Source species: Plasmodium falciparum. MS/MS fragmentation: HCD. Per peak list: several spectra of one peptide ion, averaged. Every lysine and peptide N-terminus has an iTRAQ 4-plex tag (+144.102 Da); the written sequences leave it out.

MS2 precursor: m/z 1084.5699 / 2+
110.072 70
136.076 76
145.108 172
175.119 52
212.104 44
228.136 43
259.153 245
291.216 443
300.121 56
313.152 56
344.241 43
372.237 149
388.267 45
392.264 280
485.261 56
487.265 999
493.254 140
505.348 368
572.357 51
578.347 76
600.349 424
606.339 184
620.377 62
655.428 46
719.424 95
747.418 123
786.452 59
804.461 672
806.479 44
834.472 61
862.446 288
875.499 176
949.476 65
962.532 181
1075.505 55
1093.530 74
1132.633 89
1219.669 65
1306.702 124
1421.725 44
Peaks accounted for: 291.216 (y1+), 392.264 (y2+), 505.348 (y3+), 620.377 (y4+), 804.461 (y6+), 875.499 (y7+), 962.532 (y8+), 1132.633 (y10+), 1219.669 (y11+), 1306.702 (y12+), 1421.725 (y13+), 259.153 (b1+), 372.237 (b2+), 487.265 (b3+), 600.349 (b4+), 747.418 (b5+), 862.446 (b6+), 949.476 (b7+), 1093.530 (b9+), 786.452 (y6-H2O+), 344.241 (a2+), 572.357 (a4+), 719.424 (a5+), 300.121 (int(PSD)), 145.108 (whole tag)
Best match: NLDLFDSSGLSAPSDLTK
Reliability: 99%
Molecular formula: C89[13C]6H154N22[15N]2O33